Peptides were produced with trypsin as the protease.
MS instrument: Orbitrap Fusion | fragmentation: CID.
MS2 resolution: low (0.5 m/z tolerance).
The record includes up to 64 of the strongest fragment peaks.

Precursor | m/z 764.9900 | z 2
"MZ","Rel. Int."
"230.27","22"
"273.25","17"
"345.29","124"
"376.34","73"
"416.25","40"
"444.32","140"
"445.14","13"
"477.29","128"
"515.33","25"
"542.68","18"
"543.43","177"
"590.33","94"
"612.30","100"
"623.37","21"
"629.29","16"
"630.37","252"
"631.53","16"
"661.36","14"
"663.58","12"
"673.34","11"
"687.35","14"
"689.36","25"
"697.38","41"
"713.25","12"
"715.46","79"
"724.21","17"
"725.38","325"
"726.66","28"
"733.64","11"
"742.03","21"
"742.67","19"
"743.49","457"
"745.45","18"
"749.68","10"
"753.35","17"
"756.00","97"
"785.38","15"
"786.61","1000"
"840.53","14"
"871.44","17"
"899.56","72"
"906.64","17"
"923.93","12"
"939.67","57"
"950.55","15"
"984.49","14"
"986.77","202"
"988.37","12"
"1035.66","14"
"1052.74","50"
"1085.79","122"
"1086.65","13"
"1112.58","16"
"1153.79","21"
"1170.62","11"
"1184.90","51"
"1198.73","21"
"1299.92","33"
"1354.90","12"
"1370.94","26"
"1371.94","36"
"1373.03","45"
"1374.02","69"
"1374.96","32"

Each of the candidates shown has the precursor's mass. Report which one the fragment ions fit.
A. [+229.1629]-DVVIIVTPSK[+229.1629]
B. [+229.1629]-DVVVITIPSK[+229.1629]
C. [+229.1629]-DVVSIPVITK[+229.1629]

Choice C, [+229.1629]-DVVSIPVITK[+229.1629]. The matched b and y ions number 9 for A, 9 for B and 18 for C.

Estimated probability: 0.99
Assigned peaks: 376.34 is y1; 477.29 is y2; 590.33 is y3; 786.61 is y5; 899.56 is y6; 986.77 is y7; 1085.79 is y8; 1184.90 is y9; 345.29 is b1; 444.32 is b2; 543.43 is b3; 630.37 is b4; 743.49 is b5; 939.67 is b7; 1052.74 is b8; 1153.79 is b9; 612.30 is b4-H2O; 725.38 is b5-H2O; 416.25 is a2; 515.33 is a3; 715.46 is a5; 756.00 is prec-H2O(2+); 445.14 is b2 isotope; 631.53 is b4 isotope; 1086.65 is y8 isotope